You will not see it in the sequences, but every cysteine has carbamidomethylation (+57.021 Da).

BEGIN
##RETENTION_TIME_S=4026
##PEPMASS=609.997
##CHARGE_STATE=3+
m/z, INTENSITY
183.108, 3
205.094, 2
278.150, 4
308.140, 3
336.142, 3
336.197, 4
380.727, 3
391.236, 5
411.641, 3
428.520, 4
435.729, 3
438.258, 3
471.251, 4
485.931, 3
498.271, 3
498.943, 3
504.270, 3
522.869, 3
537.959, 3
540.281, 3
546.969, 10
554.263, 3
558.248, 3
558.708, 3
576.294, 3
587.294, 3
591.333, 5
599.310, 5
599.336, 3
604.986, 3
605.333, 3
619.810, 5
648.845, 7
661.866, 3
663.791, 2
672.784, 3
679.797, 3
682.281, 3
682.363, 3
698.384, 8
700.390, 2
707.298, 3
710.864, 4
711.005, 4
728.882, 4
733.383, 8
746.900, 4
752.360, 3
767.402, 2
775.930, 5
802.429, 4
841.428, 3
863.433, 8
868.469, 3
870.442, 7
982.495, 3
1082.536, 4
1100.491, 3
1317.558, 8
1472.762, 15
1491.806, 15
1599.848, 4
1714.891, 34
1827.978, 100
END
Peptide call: LNKDNLLFHNIDLMK
ID confidence: 99%
Mods: none; Chemical formula: C82H134N22O23S; Calculated mass: 1826.9713 Da; Share of listed intensity explained: 53%; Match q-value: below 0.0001; Protein match: Arginine decarboxylase (SAMN05444388_11542, A0A1M6TK70); Residues: 22-36; Species: Flavobacterium johnsoniae; Neutral mass: 1826.969 Da; Stretches of unproven order: N2-K3, N5-L6, L7-F8
Assignments: 278.150: y2; 391.236: y3; 435.729: y7++; 471.251: b4; 605.333: b10++; 661.866: b11++; 698.384: b6; 710.864: b12-NH3++; 733.383: y6; 767.402: b13-NH3++; 775.930: b13++; 841.428: b14++; 870.442: y7; 1472.762: y12; 1714.891: y14; 1827.978: parent

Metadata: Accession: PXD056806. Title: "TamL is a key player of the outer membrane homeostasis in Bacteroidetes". The sample analysed here came from Flavobacterium johnsoniae. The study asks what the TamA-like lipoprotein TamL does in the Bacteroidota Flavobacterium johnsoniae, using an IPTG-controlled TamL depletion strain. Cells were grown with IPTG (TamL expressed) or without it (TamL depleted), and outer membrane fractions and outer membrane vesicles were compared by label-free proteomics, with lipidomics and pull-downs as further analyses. Sample details: medium: CYE medium. The digest was prepared with trypsin. Measured on timsTOF Pro.